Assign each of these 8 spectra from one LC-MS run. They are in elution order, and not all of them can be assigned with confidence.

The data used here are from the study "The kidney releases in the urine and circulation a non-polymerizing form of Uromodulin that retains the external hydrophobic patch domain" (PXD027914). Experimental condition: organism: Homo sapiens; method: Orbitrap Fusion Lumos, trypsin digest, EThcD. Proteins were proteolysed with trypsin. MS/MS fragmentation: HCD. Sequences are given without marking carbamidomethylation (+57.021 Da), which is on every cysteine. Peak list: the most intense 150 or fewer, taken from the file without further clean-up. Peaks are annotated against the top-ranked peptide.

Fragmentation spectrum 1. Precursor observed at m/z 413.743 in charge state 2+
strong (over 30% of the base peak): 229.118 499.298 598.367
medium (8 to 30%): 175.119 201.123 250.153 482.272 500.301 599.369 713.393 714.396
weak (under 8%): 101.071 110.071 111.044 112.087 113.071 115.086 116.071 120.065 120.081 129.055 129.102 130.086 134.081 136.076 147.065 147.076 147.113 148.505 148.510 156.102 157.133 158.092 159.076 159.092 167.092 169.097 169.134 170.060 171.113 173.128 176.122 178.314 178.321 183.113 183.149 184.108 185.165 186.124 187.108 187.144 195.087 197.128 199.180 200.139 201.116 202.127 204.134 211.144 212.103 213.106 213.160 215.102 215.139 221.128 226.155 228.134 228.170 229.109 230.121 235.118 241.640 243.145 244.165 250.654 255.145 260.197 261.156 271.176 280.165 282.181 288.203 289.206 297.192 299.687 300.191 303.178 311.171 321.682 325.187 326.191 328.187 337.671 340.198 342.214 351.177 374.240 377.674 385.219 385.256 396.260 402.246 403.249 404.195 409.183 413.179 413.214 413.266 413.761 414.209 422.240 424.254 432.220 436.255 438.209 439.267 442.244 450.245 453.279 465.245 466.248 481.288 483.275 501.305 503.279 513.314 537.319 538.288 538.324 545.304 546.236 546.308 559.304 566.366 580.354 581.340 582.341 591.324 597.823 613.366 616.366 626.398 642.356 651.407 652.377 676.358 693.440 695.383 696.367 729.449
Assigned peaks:
y1 175.119
y2 288.203
y3 402.246
y4 499.298
y4(2+) 250.153
y5 598.367
y5(2+) 299.687
y6 713.393
b2 229.118
b3 328.187
y1-NH3 158.092
y2-NH3 271.176
y3-NH3 385.219
y4-H2O 481.288
y4-NH3 482.272
y4-NH3(2+) 241.640
y5-NH3 581.340
y6-H2O 695.383
y6-NH3 696.367
a2 201.123
int. VP-CO 169.134
int. PN-CO 184.108
int. DV-CO 187.108
int. VP 197.128
int. NI-CO 200.139
int. PN 212.103
int. DV 215.102
int. NI 228.134
int. VPN 311.171
int. PNI 325.187
int. VPNI 424.254
imm(R-NH3) 112.087
y1 iso1 176.122
a2 iso1 202.127
int. PN iso1 213.106
b2 iso1 230.121
y4(2+) iso1 250.654
y2 iso1 289.206
y5(2+) iso1 300.191
int. PNI iso1 326.191
y3 iso1 403.249
y4-NH3 iso1 483.275
y4 iso1 500.301
y4 iso2 501.305
y5-NH3 iso1 582.341
y5 iso1 599.369
y6 iso1 714.396
Peptide matches:
1. LDVPNIR, probability 0.99
Monoisotopic mass: 825.4709 Da | Backbone bonds with an ion: 6 of 6 | Stretches of unproven order: none
Apparently also in the isolation window: KNPLFPLEQR, 3+, precursor 414.57. Ions: b2 243.145, y2 303.178, b3 340.198, y3 432.220, b4 453.279, y4 545.304, y5 642.356

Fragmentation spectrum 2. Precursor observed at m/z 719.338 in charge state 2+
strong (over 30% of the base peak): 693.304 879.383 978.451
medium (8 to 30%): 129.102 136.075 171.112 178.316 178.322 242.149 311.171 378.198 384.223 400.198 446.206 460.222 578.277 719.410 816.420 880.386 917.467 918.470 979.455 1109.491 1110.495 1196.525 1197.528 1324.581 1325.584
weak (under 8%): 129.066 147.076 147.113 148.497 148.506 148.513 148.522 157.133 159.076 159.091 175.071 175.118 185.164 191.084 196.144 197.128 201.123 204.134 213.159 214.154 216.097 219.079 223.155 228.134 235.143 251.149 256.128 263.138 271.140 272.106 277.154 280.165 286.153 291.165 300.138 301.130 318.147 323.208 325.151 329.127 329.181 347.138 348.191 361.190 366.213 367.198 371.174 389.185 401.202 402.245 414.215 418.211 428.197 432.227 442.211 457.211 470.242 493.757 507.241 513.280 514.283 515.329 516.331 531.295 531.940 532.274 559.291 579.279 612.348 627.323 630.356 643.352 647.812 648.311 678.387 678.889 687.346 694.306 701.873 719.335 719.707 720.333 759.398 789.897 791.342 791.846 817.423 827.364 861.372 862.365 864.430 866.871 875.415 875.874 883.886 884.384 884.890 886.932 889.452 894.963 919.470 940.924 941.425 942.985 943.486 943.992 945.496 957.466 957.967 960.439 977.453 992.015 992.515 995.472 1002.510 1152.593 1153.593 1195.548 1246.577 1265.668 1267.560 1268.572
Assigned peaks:
y1 147.113
y2 204.134
y3 291.165
y4 378.198
y5 507.241
y6 578.277
y7 693.304
y8 879.383
y9 978.451
y10 1109.491
y11 1196.525
y12 1267.560
y13 1324.581
b2 171.112
b3 242.149
b4 329.181
b5 460.222
b6 559.291
y1-H2O 129.102
y8-H2O 861.372
y9-H2O 960.439
b4-H2O 311.171
b5-H2O 442.211
a3 214.154
a5 432.227
a6 531.295
p(2+) 719.335
int. GA 129.066
int. SS-CO 147.076
int. AS 159.076
int. SS 175.071
int. SM-CO 191.084
int. GAS 216.097
int. SM 219.079
int. VW 286.153
int. SMV-H2O 300.138
int. SMV 318.147
int. GASM 347.138
int. ASMV 389.185
imm(W) 159.091
y6 iso1 579.279
y7 iso1 694.306
y8 iso1 880.386
y9 iso1 979.455
y10 iso1 1110.495
y11 iso1 1197.528
y12 iso1 1268.572
y13 iso1 1325.584
Peptide matches:
1. IGASMVWDAESSGK, probability 0.99
Monoisotopic mass: 1436.6606 Da | Backbone bonds with an ion: 13 of 13 | Stretches of unproven order: none
Apparently also in the isolation window: VYHIVYNPPKVEGKDDVTGEDLVQR, 4+, precursor 718.37. Ions: y1 175.118, b2 263.138, b3 400.198, y3 402.245, b4 513.280, y4 515.329, b5 612.348, y5 630.356, y6 759.398, y7 816.420, b7 889.452, y8 917.467

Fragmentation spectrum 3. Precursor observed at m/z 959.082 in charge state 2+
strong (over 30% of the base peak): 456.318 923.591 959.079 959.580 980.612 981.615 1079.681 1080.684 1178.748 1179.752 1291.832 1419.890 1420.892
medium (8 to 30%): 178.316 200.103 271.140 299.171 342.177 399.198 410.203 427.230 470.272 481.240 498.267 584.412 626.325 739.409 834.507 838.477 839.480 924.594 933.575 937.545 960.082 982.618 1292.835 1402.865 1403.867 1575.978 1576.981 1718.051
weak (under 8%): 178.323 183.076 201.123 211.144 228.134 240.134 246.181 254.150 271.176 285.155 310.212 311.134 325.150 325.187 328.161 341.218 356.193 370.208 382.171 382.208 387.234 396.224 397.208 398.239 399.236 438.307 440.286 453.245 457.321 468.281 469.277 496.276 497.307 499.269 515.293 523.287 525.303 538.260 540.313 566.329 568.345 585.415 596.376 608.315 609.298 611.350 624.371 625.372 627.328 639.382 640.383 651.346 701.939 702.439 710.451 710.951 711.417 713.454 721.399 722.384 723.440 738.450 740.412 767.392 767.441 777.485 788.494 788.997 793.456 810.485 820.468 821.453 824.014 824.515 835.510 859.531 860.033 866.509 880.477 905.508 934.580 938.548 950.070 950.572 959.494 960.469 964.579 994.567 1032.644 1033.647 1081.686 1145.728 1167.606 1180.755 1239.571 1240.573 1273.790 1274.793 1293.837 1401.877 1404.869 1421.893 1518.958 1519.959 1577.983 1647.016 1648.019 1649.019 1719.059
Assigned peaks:
y2 246.181
y4 456.318
y5 584.412
y6 713.454
y8 923.591
y9 980.612
y10 1079.681
y11 1178.748
y12 1291.832
y13 1419.890
y13(2+) 710.451
y14 1518.958
y15 1575.978
y15(2+) 788.494
y16 1647.016
y16(2+) 824.014
y17 1718.051
y17(2+) 859.531
b2 200.103
b3 271.140
b4 342.177
b5 399.198
b6 498.267
b7 626.325
b8 739.409
b9 838.477
b10 937.545
b11 994.567
y4-H2O 438.307
y13-H2O 1401.877
y13-NH3 1402.865
y13-NH3(2+) 701.939
b2-NH3 183.076
b4-NH3 325.150
b5-NH3 382.171
b6-NH3 481.240
b7-H2O 608.315
b7-NH3 609.298
b8-H2O 721.399
b8-NH3 722.384
b9-H2O 820.468
b9-NH3 821.453
a6 470.272
a8 711.417
a9 810.485
p-H2O(2+) 950.070
p(2+) 959.079
int. PL 211.144
int. VQ 228.134
int. VGP 254.150
int. GVQ 285.155
int. AAGV 299.171
int. PLV 310.212
int. QAAG 328.161
int. VQL 341.218
int. AGVQ 356.193
int. GPLE 397.208
int. GVQL 398.239
int. VQLV 440.286
int. PLEK 468.281
y4 iso1 457.321
b6 iso1 499.269
y5 iso1 585.415
b7 iso1 627.328
y13-NH3(2+) iso1 702.439
y13(2+) iso1 710.951
b8 iso1 740.412
y15(2+) iso1 788.997
y16(2+) iso1 824.515
b9 iso1 839.480
y17(2+) iso1 860.033
y8 iso1 924.594
b10 iso1 938.548
p-H2O(2+) iso1 950.572
p(2+) iso1 959.580
p(2+) iso2 960.082
y9 iso1 981.615
y9 iso2 982.618
y10 iso1 1080.684
y10 iso2 1081.686
y11 iso1 1179.752
y11 iso2 1180.755
y12 iso1 1292.835
y12 iso2 1293.837
y13-NH3 iso1 1403.867
y13-NH3 iso2 1404.869
y13 iso1 1420.892
y13 iso2 1421.893
y14 iso1 1519.959
y15 iso1 1576.981
y15 iso2 1577.983
y16 iso1 1648.019
y16 iso2 1649.019
y17 iso1 1719.059
Peptide matches:
1. AQAAGVQLVVGPLEKPLVK, probability 0.99
Monoisotopic mass: 1916.1459 Da | Backbone bonds with an ion: 14 of 18 | Stretches of unproven order: A1-Q2, P12-L13, P16-L17, V18-K19

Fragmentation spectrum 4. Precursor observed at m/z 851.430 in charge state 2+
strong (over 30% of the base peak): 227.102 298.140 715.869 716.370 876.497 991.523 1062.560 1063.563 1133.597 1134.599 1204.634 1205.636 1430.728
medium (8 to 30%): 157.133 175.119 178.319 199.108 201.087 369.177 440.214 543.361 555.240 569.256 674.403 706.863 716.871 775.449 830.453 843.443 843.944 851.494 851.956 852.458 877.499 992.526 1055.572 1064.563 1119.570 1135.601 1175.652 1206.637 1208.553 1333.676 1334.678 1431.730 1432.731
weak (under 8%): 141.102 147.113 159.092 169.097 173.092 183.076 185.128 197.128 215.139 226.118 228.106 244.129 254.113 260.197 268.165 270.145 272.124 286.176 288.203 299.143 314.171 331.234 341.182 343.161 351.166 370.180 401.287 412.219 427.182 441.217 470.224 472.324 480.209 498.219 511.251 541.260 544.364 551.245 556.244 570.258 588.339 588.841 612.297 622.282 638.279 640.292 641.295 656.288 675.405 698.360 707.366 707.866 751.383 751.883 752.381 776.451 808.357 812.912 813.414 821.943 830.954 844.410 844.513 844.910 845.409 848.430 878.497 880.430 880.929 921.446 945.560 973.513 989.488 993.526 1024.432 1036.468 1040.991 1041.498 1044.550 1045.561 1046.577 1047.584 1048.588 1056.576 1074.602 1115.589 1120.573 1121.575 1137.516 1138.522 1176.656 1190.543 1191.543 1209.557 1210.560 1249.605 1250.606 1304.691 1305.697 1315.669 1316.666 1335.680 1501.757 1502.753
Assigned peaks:
y1 175.119
y2 288.203
y3 401.287
y4 472.324
y5 543.361
y6 674.403
y7 775.449
y8 876.497
y9 991.523
y10 1062.560
y11 1133.597
y12 1204.634
y13 1333.676
y14 1430.728
y14(2+) 715.869
y15 1501.757
y15(2+) 751.383
b2 201.087
b3 272.124
b4 369.177
b5 498.219
b6 569.256
b7 640.292
y9-H2O 973.513
y10-H2O 1044.550
y11-H2O 1115.589
y13-H2O 1315.669
y14-H2O(2+) 706.863
b2-H2O 183.076
b3-H2O 254.113
b4-H2O 351.166
b5-H2O 480.209
b6-H2O 551.245
b7-H2O 622.282
a2 173.092
a3 244.129
a4 341.182
a5 470.224
a6 541.260
a7 612.297
int. AP-CO 141.102
int. AL-CO 157.133
int. AP 169.097
int. AL 185.128
int. PE-CO 199.108
int. PE 227.102
int. APE 298.140
int. EAAA 343.161
int. PEAAA 440.214
int. PEAAAD 555.240
int. PE iso1 228.106
int. APE iso1 299.143
b4 iso1 370.180
int. PEAAA iso1 441.217
y5 iso1 544.364
int. PEAAAD iso1 556.244
b6 iso1 570.258
b7 iso1 641.295
y6 iso1 675.405
y14-H2O(2+) iso1 707.366
y14-H2O(2+) iso2 707.866
y14(2+) iso1 716.370
y14(2+) iso2 716.871
y15(2+) iso1 751.883
y15(2+) iso2 752.381
y7 iso1 776.451
y8 iso1 877.499
y8 iso2 878.497
y9 iso1 992.526
y9 iso2 993.526
y10-H2O iso1 1045.561
y10 iso1 1063.563
y10 iso2 1064.563
y11 iso1 1134.599
y11 iso2 1135.601
y12 iso1 1205.636
y12 iso2 1206.637
y13-H2O iso1 1316.666
y13 iso1 1334.678
y13 iso2 1335.680
y14 iso1 1431.730
y14 iso2 1432.731
y15 iso1 1502.753
Peptide matches:
1. EAAPEAAADTTMAALLR, probability 0.99
Monoisotopic mass: 1700.8403 Da | Backbone bonds with an ion: 15 of 16 | Stretches of unproven order: E1-A2
Apparently also in the isolation window: LTALETETGLTIAEIK, 2+, precursor 851.98. Ions: y1 147.113, b2 215.139, y2 260.197, b3 286.176, y8 844.513, y9 945.560, y10 1074.602, y11 1175.652, y12 1304.691

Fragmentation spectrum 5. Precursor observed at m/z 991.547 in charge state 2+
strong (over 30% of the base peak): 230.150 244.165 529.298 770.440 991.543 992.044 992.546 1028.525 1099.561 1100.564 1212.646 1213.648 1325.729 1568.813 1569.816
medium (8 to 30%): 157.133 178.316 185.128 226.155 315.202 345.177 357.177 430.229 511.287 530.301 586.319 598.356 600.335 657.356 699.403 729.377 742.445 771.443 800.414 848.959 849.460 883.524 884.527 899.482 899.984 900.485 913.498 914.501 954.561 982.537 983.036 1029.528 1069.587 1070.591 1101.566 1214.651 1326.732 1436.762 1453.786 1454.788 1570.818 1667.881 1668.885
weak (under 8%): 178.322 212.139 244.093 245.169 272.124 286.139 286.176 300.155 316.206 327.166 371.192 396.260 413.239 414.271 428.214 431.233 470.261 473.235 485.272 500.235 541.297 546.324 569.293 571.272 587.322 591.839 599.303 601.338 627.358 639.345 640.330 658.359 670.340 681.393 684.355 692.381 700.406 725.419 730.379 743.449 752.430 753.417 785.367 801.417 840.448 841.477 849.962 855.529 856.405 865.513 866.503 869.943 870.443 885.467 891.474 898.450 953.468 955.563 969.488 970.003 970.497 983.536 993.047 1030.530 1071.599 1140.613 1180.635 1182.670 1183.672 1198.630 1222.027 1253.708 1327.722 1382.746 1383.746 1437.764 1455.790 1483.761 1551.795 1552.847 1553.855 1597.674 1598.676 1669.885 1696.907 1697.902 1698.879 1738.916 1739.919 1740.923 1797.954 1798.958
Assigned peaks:
y2 244.165
y3 315.202
y4 430.229
y6 600.335
y7 729.377
y8 800.414
y9 913.498
y10 1028.525
y11 1099.561
y12 1212.646
y13 1325.729
y15 1568.813
y16 1696.907
y16(2+) 848.959
y17 1797.954
y17(2+) 899.482
b2 185.128
b3 286.176
b4 414.271
b5 529.298
b6 657.356
b7 770.440
b8 883.524
b9 954.561
b10 1069.587
b11 1182.670
b11(2+) 591.839
b12 1253.708
b12(2+) 627.358
b13 1382.746
b14 1453.786
b15 1552.847
b16 1667.881
b17 1738.916
y2-H2O 226.155
y15-NH3 1551.795
y16-NH3(2+) 840.448
b4-H2O 396.260
b5-H2O 511.287
b6-H2O 639.345
b6-NH3 640.330
b7-H2O 752.430
b7-NH3 753.417
b8-H2O 865.513
b8-NH3 866.503
b14-NH3 1436.762
a2 157.133
a7 742.445
a8 855.529
p-H2O(2+) 982.537
p(2+) 991.543
int. TK-H2O 212.139
int. TK 230.150
int. DQ 244.093
int. AEA 272.124
int. AVD 286.139
int. IAD 300.155
int. TKD-H2O 327.166
int. TKD 345.177
int. DQL 357.177
int. ADLA 371.192
int. LIAD 413.239
int. DQLI 470.261
int. TKDQ 473.235
int. KDQL 485.272
y2 iso1 245.169
y3 iso1 316.206
y4 iso1 431.233
b5 iso1 530.301
y6 iso1 601.338
b6 iso1 658.359
y7 iso1 730.379
a7 iso1 743.449
b7 iso1 771.443
y8 iso1 801.417
y16(2+) iso1 849.460
y16(2+) iso2 849.962
b8 iso1 884.527
y17(2+) iso1 899.984
y17(2+) iso2 900.485
y9 iso1 914.501
b9 iso1 955.563
p-H2O(2+) iso1 983.036
p-H2O(2+) iso2 983.536
p(2+) iso1 992.044
p(2+) iso2 992.546
p(2+) iso3 993.047
y10 iso1 1029.528
y10 iso2 1030.530
b10 iso1 1070.591
b10 iso2 1071.599
y11 iso1 1100.564
y11 iso2 1101.566
b11 iso1 1183.672
y12 iso1 1213.648
y12 iso2 1214.651
y13 iso1 1326.732
b13 iso1 1383.746
b14-NH3 iso1 1437.764
b14 iso1 1454.788
b14 iso2 1455.790
b15 iso1 1553.855
y15 iso1 1569.816
y15 iso2 1570.818
b16 iso1 1668.885
b16 iso2 1669.885
y16 iso1 1697.902
b17 iso1 1739.919
b17 iso2 1740.923
y17 iso1 1798.958
Peptide matches:
1. AITKDQLIADLAEAVDAPK, probability 0.50
2. ALTKDQLIADLAEAVDAPK, probability 0.50

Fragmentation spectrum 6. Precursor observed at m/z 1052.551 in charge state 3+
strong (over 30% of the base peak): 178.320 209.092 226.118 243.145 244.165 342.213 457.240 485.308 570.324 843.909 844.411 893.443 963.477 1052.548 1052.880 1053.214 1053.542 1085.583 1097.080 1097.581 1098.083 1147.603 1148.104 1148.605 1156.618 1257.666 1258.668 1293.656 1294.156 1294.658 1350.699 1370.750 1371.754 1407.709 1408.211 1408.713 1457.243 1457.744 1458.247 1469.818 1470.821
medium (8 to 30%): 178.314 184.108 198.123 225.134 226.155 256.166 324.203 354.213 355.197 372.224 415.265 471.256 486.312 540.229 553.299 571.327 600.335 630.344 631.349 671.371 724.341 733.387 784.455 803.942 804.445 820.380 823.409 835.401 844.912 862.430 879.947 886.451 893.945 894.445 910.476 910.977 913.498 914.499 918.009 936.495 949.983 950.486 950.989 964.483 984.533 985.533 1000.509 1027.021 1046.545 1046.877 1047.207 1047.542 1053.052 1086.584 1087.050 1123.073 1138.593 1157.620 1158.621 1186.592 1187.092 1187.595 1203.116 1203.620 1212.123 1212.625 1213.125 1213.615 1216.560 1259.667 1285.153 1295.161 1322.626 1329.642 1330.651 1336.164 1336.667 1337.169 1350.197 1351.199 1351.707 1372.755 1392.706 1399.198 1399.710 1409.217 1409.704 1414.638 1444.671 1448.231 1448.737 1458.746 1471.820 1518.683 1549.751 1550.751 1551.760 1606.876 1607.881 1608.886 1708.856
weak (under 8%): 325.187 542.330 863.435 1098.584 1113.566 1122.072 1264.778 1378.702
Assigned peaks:
y2 244.165
y3 372.224
y4 485.308
y5 600.335
y6 671.371
y7 784.455
y8 913.498
y9 984.533
y10 1085.583
y11 1156.618
y12 1257.666
y13 1370.750
y14 1469.818
y15 1606.876
y15(2+) 803.942
y20(2+) 1097.080
y21(2+) 1147.603
y22(2+) 1212.123
y23(2+) 1293.656
y24(2+) 1350.197
y25(2+) 1407.709
y26(2+) 1457.243
b2 243.145
b3 342.213
b4 457.240
b5 570.324
b6 733.387
b7 862.430
b8 963.477
b11 1322.626
b13 1549.751
b14(2+) 843.909
b15(2+) 893.443
b16(2+) 949.983
b17(2+) 1000.509
b20(2+) 1122.072
b21(2+) 1186.592
b24(2+) 1336.164
b25(2+) 1392.706
y2-H2O 226.155
y3-H2O 354.213
y3-NH3 355.197
y22-H2O(2+) 1203.116
y25-NH3(2+) 1399.198
b2-H2O 225.134
b2-NH3 226.118
b3-H2O 324.203
b3-NH3 325.187
b5-NH3 553.299
b14-NH3(2+) 835.401
b18-H2O(2+) 1027.021
b20-NH3(2+) 1113.566
b26-NH3(2+) 1448.231
a5 542.330
p-H2O(3+) 1046.545
p(3+) 1052.548
int. PFDNLH 724.341
y4 iso1 486.312
b5 iso1 571.327
y15(2+) iso1 804.445
b14(2+) iso1 844.411
b14(2+) iso2 844.912
b7 iso1 863.435
b15(2+) iso1 893.945
b15(2+) iso2 894.445
y8 iso1 914.499
b16(2+) iso1 950.486
b16(2+) iso2 950.989
b8 iso1 964.483
y9 iso1 985.533
p-H2O(3+) iso1 1046.877
p-H2O(3+) iso2 1047.207
p-H2O(3+) iso3 1047.542
p(3+) iso1 1052.880
p(3+) iso2 1053.214
p(3+) iso3 1053.542
y10 iso1 1086.584
y20(2+) iso1 1097.581
y20(2+) iso2 1098.083
y20(2+) iso3 1098.584
y21(2+) iso1 1148.104
y21(2+) iso2 1148.605
y11 iso1 1157.620
y11 iso2 1158.621
b21(2+) iso1 1187.092
b21(2+) iso2 1187.595
y22-H2O(2+) iso1 1203.620
y22(2+) iso1 1212.625
y22(2+) iso2 1213.125
y12 iso1 1258.668
y12 iso2 1259.667
y23(2+) iso1 1294.156
y23(2+) iso2 1294.658
y23(2+) iso3 1295.161
b24(2+) iso1 1336.667
b24(2+) iso2 1337.169
y24(2+) iso1 1350.699
y24(2+) iso2 1351.199
y24(2+) iso3 1351.707
y13 iso1 1371.754
y13 iso2 1372.755
y25-NH3(2+) iso1 1399.710
y25(2+) iso1 1408.211
y25(2+) iso2 1408.713
y25(2+) iso3 1409.217
b26-NH3(2+) iso1 1448.737
y26(2+) iso1 1457.744
y26(2+) iso2 1458.247
y26(2+) iso3 1458.746
y14 iso1 1470.821
y14 iso2 1471.820
b13 iso1 1550.751
b13 iso2 1551.760
y15 iso1 1607.881
y15 iso2 1608.886
Peptide matches:
1. NKVDIYETPFDNLHVITATAELADLQPK, probability 0.99
Monoisotopic mass: 3154.6186 Da | Backbone bonds with an ion: 22 of 27 | Stretches of unproven order: N1-K2, P9-D11, N12-L13, P27-K28

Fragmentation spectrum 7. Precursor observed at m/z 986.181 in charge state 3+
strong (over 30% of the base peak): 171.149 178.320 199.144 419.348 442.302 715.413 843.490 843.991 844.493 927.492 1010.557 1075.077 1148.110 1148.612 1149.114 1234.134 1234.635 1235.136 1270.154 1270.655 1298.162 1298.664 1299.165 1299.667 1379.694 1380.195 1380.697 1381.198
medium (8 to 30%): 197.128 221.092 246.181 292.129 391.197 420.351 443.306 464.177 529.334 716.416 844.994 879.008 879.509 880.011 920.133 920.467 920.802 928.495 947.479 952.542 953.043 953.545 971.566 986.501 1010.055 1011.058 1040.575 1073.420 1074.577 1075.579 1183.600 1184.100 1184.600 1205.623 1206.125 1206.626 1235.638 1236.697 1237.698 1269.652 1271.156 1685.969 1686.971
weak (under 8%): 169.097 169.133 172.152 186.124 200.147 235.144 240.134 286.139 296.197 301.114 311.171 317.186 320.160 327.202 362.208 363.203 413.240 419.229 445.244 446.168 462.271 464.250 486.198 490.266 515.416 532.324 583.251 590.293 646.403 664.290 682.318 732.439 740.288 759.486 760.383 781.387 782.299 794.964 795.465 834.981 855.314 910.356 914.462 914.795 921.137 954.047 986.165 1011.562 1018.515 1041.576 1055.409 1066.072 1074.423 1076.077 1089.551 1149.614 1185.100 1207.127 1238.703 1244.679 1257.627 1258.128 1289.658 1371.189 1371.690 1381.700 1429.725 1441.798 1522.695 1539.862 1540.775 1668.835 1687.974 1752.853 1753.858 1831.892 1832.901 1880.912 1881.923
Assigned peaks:
y2 246.181
y4 442.302
y5 529.334
y6 715.413
y8 927.492
y8(2+) 464.250
y9 1040.575
y11 1236.697
y14(2+) 794.964
y15 1685.969
y15(2+) 843.490
y16(2+) 879.008
y17(2+) 952.542
y18(2+) 1010.055
y19(2+) 1074.577
y20(2+) 1148.110
y21(2+) 1205.623
y22(2+) 1234.134
y23(2+) 1269.652
y24(2+) 1298.162
y25(2+) 1379.694
y25(3+) 920.133
b2 199.144
b3 362.208
b4 419.229
b5 490.266
y15-NH3(2+) 834.981
y19-NH3(2+) 1066.072
a2 171.149
a5 462.271
int. AP 169.097
int. VP-CO 169.133
int. VP 197.128
int. YG 221.092
int. YGA 292.129
int. VPV 296.197
int. GAGD 301.114
int. VYG 320.160
int. VYGA 391.197
int. PDWS 486.198
int. PDWSP 583.251
int. PPRVPV 646.403
int. PDWSPV 682.318
a2 iso1 172.152
b2 iso1 200.147
y4 iso1 443.306
y6 iso1 716.416
y14(2+) iso1 795.465
y15(2+) iso1 843.991
y15(2+) iso2 844.493
y15(2+) iso3 844.994
y16(2+) iso1 879.509
y16(2+) iso2 880.011
y25(3+) iso1 920.467
y25(3+) iso2 920.802
y25(3+) iso3 921.137
y8 iso1 928.495
y17(2+) iso1 953.043
y17(2+) iso2 953.545
y17(2+) iso3 954.047
y18(2+) iso1 1010.557
y18(2+) iso2 1011.058
y18(2+) iso3 1011.562
y9 iso1 1041.576
y19(2+) iso1 1075.077
y19(2+) iso2 1075.579
y19(2+) iso3 1076.077
y20(2+) iso1 1148.612
y20(2+) iso2 1149.114
y20(2+) iso3 1149.614
y21(2+) iso1 1206.125
y21(2+) iso2 1206.626
y21(2+) iso3 1207.127
y22(2+) iso1 1234.635
y22(2+) iso2 1235.136
y22(2+) iso3 1235.638
y11 iso1 1237.698
y11 iso2 1238.703
y23(2+) iso1 1270.154
y23(2+) iso2 1270.655
y23(2+) iso3 1271.156
y24(2+) iso1 1298.664
y24(2+) iso2 1299.165
y24(2+) iso3 1299.667
y25(2+) iso1 1380.195
y25(2+) iso2 1380.697
y25(2+) iso3 1381.198
y15 iso1 1686.971
y15 iso2 1687.974
Peptide matches:
1. VVYGAGDFEDFAPPRVPVLPDWSPVVK, probability 0.99
Monoisotopic mass: 2955.5171 Da | Backbone bonds with an ion: 19 of 26 | Stretches of unproven order: P14-V16, P17-V18, P20-D21, P24-V25, V26-K27
Apparently also in the isolation window: YADFAGAIAEANNTQYGLAAGLLSDSEAR, 3+, precursor 987.14. Ions: y6 664.290, y9 947.479, y10 1018.515, y11 1089.551

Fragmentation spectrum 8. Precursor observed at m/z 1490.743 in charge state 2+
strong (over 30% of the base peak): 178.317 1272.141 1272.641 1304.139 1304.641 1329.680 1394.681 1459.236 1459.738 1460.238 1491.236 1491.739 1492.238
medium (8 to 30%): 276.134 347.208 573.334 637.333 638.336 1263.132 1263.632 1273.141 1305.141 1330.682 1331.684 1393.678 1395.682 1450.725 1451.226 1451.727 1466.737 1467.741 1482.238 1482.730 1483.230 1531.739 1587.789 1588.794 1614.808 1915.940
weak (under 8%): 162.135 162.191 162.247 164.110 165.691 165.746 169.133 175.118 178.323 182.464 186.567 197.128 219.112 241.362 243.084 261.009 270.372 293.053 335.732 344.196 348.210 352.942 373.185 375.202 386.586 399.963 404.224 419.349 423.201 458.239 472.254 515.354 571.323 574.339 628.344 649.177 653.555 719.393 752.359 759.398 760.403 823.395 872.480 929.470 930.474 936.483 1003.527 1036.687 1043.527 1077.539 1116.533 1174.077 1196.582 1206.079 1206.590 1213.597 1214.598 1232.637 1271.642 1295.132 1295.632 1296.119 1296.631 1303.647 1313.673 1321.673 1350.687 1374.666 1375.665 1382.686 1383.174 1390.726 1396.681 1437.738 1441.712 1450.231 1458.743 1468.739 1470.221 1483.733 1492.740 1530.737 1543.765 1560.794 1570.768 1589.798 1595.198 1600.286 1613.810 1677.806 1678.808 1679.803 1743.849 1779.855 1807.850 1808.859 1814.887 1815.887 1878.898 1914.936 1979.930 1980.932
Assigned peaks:
y1 175.118
y3 423.201
y5 637.333
y6 752.359
y7 823.395
y8 936.483
y12 1393.678
y13 1530.737
y14 1677.806
b2 219.112
b3 276.134
b4 375.202
b5 472.254
b6 571.323
b15 1587.789
y5-CH4SO 573.334
y7-CH4SO 759.398
y8-CH4SO 872.480
y9-CH4SO 1003.527
y12-CH4SO 1329.680
y12-H2O 1375.665
y13-CH4SO 1466.737
y14-CH4SO 1613.810
y17-CH4SO 1914.936
y21-H2O(2+) 1196.582
y23-NH3(2+) 1295.132
b15-NH3 1570.768
b26-H2O(2+) 1394.681
a4 347.208
p-CH4SO(2+) 1458.743
int. PVF 344.196
int. PVFN 458.239
int. PVFNGL 628.344
a4 iso1 348.210
y5-CH4SO iso1 574.339
y5 iso1 638.336
y7-CH4SO iso1 760.403
y23-NH3(2+) iso1 1295.632
y12-CH4SO iso1 1330.682
y12-CH4SO iso2 1331.684
y13-CH4SO iso1 1467.741
y13-CH4SO iso2 1468.739
y13 iso1 1531.739
b15 iso1 1588.794
b15 iso2 1589.798
y14 iso1 1678.808
y14 iso2 1679.803
Peptide matches:
1. FAGVPVFNGLTAEFHPTQMIADTLTM[Oxidation]R, probability 0.99
Monoisotopic mass: 2979.4623 Da | Backbone bonds with an ion: 14 of 26 | Stretches of unproven order: F1-A2, F7-E13, P16-M19, T23-L24, T25-M26